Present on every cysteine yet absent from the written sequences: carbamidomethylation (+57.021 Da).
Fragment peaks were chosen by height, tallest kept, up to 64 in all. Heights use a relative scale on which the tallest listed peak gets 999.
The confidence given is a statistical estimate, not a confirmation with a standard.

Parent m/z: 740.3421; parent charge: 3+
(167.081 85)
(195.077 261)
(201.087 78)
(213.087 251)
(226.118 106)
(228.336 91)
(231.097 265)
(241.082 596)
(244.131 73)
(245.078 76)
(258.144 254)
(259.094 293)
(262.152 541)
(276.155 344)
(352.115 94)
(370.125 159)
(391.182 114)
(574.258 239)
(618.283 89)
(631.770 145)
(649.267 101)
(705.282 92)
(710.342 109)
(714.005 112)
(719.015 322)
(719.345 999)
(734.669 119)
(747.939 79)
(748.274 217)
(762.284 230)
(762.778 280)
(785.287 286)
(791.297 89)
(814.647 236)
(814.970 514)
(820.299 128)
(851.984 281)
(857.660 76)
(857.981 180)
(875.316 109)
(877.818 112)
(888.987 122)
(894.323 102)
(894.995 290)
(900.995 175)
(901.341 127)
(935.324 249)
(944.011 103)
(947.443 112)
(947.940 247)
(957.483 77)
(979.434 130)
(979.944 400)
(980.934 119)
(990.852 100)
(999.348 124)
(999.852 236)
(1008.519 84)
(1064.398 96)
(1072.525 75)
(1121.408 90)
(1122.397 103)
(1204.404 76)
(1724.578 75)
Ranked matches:
1. M(ox)ELERPGKDGGSRGDSPGDSR (low)
Annotation:
(167.081 85) <n/a>
(195.077 261) <n/a>
(201.087 78) <n/a>
(213.087 251) <b2-CH4SO>
(226.118 106) <n/a>
(228.336 91) <n/a>
(231.097 265) <n/a>
(241.082 596) <n/a>
(244.131 73) <n/a>
(245.078 76) <n/a>
(258.144 254) <n/a>
(259.094 293) <n/a>
(262.152 541) <y2>
(276.155 344) <n/a>
(352.115 94) <n/a>
(370.125 159) <n/a>
(391.182 114) <n/a>
(574.258 239) <y12++>
(618.283 89) <y6>
(631.770 145) <y13++>
(649.267 101) <n/a>
(705.282 92) <n/a>
(710.342 109) <n/a>
(714.005 112) <n/a>
(719.015 322) <n/a>
(719.345 999) <n/a>
(734.669 119) <precursor-NH3+++>
(747.939 79) <n/a>
(748.274 217) <n/a>
(762.284 230) <n/a>
(762.778 280) <n/a>
(785.287 286) <n/a>
(791.297 89) <n/a>
(814.647 236) <n/a>
(814.970 514) <n/a>
(820.299 128) <n/a>
(851.984 281) <n/a>
(857.660 76) <n/a>
(857.981 180) <n/a>
(875.316 109) <n/a>
(877.818 112) <n/a>
(888.987 122) <n/a>
(894.323 102) <n/a>
(894.995 290) <n/a>
(900.995 175) <n/a>
(901.341 127) <n/a>
(935.324 249) <n/a>
(944.011 103) <n/a>
(947.443 112) <n/a>
(947.940 247) <n/a>
(957.483 77) <b8>
(979.434 130) <b19++>
(979.944 400) <n/a>
(980.934 119) <n/a>
(990.852 100) <n/a>
(999.348 124) <n/a>
(999.852 236) <n/a>
(1008.519 84) <n/a>
(1064.398 96) <n/a>
(1072.525 75) <n/a>
(1121.408 90) <n/a>
(1122.397 103) <n/a>
(1204.404 76) <n/a>
(1724.578 75) <n/a>

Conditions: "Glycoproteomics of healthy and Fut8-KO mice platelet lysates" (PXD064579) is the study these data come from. The sample under study is from Mus musculus. Sample conditions: material: platelet lysate; extract: HILIC glycopeptide enrichment of tryptic peptides. Enzyme: trypsin. Fragmentation by HCD; spectra measured on Orbitrap Exploris 480.